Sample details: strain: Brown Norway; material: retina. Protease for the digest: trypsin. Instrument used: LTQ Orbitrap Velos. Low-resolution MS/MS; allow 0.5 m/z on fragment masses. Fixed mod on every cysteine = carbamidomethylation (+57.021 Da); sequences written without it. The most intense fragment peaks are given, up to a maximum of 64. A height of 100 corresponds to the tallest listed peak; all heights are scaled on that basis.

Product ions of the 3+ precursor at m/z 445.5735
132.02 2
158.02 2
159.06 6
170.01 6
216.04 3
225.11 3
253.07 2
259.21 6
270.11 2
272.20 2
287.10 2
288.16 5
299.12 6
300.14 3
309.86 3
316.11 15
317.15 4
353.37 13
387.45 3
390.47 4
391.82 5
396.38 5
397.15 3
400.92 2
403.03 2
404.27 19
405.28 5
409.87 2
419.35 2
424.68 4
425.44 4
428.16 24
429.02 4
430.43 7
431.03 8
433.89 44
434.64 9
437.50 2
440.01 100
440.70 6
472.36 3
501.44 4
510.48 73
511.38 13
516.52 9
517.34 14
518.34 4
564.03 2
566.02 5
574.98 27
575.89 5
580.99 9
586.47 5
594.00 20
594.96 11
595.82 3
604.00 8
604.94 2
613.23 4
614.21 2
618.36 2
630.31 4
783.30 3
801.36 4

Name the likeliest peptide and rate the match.
  WEGKESTITRK (confidence 99%)

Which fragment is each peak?
288.16: a2
309.86: y5(2+)
316.11: b2
353.37: y6(2+)
404.27: y3
405.28: y3 isotope
440.01: parent-H2O(3+)
510.48: y9(2+)
516.52: b9(2+)
517.34: y4
518.34: y4 isotope
574.98: y10(2+)
618.36: y5
630.31: b5

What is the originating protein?
Fatty acid-binding protein 5 (Fabp5, P55053), residues 100 to 110.

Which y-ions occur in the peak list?
y3, y4, y5, y6, y9 and y10.